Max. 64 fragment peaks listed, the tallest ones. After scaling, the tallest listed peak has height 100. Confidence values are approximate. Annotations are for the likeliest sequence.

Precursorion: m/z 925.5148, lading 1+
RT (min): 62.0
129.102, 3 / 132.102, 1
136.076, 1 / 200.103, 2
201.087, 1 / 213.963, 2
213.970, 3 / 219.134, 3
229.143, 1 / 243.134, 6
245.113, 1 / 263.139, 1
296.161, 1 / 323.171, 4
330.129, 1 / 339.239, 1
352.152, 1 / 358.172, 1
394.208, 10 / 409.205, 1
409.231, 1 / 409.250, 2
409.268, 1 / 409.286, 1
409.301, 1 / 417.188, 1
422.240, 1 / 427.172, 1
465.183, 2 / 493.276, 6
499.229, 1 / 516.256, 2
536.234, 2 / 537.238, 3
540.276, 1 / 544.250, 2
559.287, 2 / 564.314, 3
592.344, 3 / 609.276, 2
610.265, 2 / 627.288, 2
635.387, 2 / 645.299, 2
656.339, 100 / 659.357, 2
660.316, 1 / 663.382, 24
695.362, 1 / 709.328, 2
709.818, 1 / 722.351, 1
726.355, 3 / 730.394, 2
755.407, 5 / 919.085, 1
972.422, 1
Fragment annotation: y2 +PF 263.139 | y5 +PQA 559.287 | y6 +P 656.339 | y7 +V 755.407 | b6 592.344 | b7 +A 663.382 | a7 635.387 | int. QA 200.103 | int. PPQ 323.171 | int. PPQA 394.208 | int. VPPQ 422.240
Putative peptide: VAVPPQAPF
Estimated confidence: 0.99
Also possible: -
Calculated monoisotopic mass: 924.5069 Da | Precursor mass error: +0.7 ppm | Intensity explained: 64% | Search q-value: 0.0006

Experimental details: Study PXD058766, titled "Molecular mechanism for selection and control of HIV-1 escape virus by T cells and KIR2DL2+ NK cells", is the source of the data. Species in the dataset: Homo sapiens and Human immunodeficiency virus 1. Experimental condition: strain: CD4.221-C*12:02; material: B lymphoblastoid cells; treatment: HIV-1 NL4-3 PolV472A infection; genotype: virus Pol V472A mutant; time: 3 days post infection; extract: HLA class I peptides (W6/32 immunoprecipitation); fraction: odd fraction pool. Protease digestion: not performed. Instrument = Q Exactive HF.